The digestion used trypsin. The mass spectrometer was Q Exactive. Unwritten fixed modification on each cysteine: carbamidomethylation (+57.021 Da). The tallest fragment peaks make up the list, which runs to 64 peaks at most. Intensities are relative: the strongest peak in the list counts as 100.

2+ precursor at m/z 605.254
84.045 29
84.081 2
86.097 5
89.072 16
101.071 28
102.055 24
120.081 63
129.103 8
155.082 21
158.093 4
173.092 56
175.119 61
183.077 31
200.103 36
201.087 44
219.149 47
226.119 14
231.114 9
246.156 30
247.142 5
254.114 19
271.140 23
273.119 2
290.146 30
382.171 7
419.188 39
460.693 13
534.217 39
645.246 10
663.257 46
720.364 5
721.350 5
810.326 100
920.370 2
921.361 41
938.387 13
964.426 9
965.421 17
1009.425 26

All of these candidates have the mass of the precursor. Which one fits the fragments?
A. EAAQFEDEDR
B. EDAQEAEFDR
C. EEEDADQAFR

EAAQFEDEDR, candidate A.

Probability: 99%
Identified fragments: 175.12 -> y1 +R, 290.15 -> y2 +D, 419.19 -> y3 +E, 534.22 -> y4 +D, 663.26 -> y5 +E, 810.33 -> y6 +F, 938.39 -> y7 +Q, 1009.43 -> y8 +A, 201.09 -> b2 +EA, 920.37 -> b8, 158.09 -> y1-NH3, 273.12 -> y2-NH3, 645.25 -> y5-H2O, 921.36 -> y7-NH3, 460.69 -> y7-H2O^2, 183.08 -> b2-H2O, 254.11 -> b3-H2O, 382.17 -> b4-H2O, 102.06 -> a1, 173.09 -> a2, 200.10 -> internal AQ, 271.14 -> internal AAQ, 84.05 -> imm(E-H2O), 101.07 -> imm(Q), 120.08 -> imm(F)